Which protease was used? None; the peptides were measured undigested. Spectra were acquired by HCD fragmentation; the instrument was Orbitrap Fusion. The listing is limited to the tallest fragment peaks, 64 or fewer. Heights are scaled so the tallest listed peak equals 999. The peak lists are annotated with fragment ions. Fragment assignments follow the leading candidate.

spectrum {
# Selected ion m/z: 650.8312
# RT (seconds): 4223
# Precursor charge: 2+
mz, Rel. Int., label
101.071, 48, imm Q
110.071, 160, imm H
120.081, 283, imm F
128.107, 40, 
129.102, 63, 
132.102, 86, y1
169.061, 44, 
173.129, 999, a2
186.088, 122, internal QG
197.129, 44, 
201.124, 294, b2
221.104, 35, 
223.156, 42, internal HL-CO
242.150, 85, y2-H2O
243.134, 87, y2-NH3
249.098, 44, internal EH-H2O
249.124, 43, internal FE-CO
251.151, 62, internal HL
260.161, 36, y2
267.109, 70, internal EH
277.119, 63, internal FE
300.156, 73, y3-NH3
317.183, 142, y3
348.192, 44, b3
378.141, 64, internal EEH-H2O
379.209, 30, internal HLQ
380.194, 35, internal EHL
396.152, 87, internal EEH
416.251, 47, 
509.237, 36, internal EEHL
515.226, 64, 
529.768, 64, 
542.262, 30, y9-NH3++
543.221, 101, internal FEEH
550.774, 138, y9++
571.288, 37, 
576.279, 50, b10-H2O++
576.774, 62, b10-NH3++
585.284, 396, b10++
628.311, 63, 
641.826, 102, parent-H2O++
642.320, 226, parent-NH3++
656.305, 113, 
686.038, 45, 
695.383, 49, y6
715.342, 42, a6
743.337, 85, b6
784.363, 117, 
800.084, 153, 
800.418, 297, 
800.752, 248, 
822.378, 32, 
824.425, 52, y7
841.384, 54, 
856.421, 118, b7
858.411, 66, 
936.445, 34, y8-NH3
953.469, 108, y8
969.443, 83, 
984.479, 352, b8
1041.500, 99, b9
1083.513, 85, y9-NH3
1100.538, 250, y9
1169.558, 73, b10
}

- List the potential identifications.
  SLFEEHLQGQL
Confidence: near certain

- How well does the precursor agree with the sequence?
  Expected m/z 650.8302; deviation +1.5 ppm.

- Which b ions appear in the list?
  b2, b3, b6, b7, b8, b9 and b10.

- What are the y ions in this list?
  y1, y2, y3, y6, y7, y8 and y9.

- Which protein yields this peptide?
  Nucleolar protein 9 (NOP9, Q86U38), residues 346 to 356.